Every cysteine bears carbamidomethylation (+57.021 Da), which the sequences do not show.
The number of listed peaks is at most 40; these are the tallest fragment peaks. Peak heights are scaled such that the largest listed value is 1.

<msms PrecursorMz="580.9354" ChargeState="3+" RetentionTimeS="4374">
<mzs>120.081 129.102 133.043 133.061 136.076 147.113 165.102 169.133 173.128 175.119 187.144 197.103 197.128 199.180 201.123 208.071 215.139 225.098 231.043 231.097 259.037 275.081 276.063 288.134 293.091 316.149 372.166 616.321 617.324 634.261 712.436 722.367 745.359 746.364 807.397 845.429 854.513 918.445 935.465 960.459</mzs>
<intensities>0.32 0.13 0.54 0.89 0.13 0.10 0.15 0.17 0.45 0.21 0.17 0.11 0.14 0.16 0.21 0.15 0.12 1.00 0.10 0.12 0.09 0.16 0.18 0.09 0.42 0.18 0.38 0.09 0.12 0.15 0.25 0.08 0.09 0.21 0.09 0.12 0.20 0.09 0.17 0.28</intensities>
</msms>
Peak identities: b2 = 225.098, y1 = 133.061, imm. C(cam) = 133.043, y2 = 293.091, b3 = 372.166, imm. F = 120.081, y2-NH3 = 276.063, y2-H2O = 275.081, b5 = 634.261, a2 = 197.103
Assignment: SHFFDKETELTICN
Match confidence: 90%
Modified residues: only the fixed ones | Stretches of unproven order: S1-H2, F4-D5, K6-I12

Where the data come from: Recorded for this sample: organism: human gut metagenome; material: feces. Proteins were digested with trypsin. MS instrument: Q Exactive HF.